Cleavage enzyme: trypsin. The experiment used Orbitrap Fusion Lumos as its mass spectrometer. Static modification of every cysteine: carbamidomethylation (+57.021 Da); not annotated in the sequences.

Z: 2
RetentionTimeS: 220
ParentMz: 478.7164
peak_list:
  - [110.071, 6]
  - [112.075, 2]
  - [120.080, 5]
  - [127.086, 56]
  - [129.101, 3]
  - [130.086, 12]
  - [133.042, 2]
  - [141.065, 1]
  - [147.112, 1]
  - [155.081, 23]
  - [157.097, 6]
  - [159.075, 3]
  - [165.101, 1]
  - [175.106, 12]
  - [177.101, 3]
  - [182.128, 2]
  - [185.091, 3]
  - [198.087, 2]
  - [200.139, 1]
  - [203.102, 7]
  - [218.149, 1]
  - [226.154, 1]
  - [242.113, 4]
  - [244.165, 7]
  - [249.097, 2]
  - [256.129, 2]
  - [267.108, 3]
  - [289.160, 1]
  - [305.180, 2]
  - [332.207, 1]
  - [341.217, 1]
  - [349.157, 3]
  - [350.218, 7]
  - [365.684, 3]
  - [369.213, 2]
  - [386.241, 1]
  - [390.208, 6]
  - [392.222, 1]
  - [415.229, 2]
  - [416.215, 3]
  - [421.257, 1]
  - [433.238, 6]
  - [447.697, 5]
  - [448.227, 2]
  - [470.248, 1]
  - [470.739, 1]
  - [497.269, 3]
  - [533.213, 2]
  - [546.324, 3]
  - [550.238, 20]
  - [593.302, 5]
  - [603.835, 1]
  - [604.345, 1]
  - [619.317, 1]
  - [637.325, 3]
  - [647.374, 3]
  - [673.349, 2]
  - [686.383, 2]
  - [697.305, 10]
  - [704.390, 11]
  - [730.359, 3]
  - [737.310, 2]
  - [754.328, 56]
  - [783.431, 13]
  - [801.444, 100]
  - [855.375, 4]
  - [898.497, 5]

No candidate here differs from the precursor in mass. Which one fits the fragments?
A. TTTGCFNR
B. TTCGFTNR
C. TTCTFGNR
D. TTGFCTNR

Result: D, TTGFCTNR.

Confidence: very high, 99%
Peak labels:
immonium F	120.080
immonium C(cam)	133.042
a2	175.106
b2-H2O	185.091
b2	203.102
b3-H2O	242.113
y4-NH3++	267.108
y2	289.160
y5++	349.157
y3	390.208
y4-NH3	533.213
y4	550.238
y5	697.305
y6	754.328
y7	855.375